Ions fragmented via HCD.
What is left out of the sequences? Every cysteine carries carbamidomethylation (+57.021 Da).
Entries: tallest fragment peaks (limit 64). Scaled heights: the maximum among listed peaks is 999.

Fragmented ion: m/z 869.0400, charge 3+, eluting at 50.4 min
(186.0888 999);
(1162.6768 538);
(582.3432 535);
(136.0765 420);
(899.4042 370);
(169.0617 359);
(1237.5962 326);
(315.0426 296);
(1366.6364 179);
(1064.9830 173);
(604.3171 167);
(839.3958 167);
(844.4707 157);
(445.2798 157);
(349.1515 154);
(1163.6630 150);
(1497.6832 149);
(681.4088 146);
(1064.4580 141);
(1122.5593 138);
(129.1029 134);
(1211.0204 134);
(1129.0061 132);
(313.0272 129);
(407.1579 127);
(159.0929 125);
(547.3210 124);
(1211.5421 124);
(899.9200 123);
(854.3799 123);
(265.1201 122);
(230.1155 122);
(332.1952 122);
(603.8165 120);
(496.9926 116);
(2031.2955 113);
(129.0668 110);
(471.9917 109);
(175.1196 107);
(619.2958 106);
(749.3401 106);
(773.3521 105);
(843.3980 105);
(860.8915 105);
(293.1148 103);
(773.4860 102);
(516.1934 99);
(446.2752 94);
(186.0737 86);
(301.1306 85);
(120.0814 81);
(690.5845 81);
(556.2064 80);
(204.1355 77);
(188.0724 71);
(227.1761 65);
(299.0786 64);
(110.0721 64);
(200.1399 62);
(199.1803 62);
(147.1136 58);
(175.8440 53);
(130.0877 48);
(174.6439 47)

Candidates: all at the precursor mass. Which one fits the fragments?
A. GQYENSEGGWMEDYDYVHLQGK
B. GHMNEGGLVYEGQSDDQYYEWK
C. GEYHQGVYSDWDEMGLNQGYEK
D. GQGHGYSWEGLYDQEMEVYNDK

Choice A (GQYENSEGGWMEDYDYVHLQGK). Matches (b and y ions) = 17 for A, 1 for B, 1 for C and 2 for D.

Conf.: secure, 99%
Explained peaks: 186.0888 b2; 582.3432 y5; 136.0765 imm. Y; 899.4042 y15++; 169.0617 b2-NH3; 1237.5962 y10; 1366.6364 y11; 844.4707 y7; 445.2798 y4; 349.1515 b3; 1497.6832 y12; 681.4088 y6; 1064.4580 y18++; 1122.5593 y9; 129.1029 y1-H2O; 407.1579 int(YEN); 159.0929 imm. W; 265.1201 int(YE-CO); 332.1952 y3; 619.2958 y10++; 749.3401 y12++; 293.1148 int(YE); 301.1306 int(GGW); 204.1355 y2; 110.0721 imm. H; 147.1136 y1; 130.0877 y1-NH3